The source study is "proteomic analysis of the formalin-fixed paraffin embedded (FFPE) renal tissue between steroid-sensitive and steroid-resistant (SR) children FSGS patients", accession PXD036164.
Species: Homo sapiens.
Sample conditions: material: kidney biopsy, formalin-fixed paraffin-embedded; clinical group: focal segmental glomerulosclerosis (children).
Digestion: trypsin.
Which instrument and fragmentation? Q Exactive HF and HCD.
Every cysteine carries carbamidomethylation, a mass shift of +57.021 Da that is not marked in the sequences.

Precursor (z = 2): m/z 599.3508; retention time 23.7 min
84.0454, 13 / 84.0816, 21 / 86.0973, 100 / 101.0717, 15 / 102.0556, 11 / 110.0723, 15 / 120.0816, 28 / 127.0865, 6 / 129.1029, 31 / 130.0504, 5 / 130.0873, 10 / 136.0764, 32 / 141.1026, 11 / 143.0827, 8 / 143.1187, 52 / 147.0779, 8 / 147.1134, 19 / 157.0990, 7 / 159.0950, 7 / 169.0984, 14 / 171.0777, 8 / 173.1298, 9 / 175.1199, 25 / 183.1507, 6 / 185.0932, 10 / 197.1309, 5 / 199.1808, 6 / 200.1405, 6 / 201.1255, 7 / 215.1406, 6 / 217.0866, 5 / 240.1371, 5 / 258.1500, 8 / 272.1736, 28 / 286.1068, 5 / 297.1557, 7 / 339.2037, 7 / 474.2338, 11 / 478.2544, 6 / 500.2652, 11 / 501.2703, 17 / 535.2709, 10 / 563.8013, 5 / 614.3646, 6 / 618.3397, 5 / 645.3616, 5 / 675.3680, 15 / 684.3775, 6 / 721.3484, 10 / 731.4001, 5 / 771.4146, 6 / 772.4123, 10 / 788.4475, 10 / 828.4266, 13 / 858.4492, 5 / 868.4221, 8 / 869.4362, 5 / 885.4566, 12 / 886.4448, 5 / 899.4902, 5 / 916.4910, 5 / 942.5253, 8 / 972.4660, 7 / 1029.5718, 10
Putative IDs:
- APLQLGPSSSIK - 90%
Mass error: +8.8 ppm; Share of listed intensity explained: 36%; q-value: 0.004; Protein's organism: Homo sapiens; Observed mass: 1196.687 Da
Annotated peaks: 147.1134 = y1; 618.3397 = y6; 675.3680 = y7; 788.4475 = y8; 169.0984 = b2; 129.1029 = y1-H2O; 130.0873 = y1-NH3; 771.4146 = y8-NH3; 899.4902 = y9-NH3; 141.1026 = a2; 339.2037 = int(PLQ); 84.0454 = Q-NH3 immonium; 84.0816 = K-NH3 immonium; 86.0973 = L/I immonium; 101.0717 = Q immonium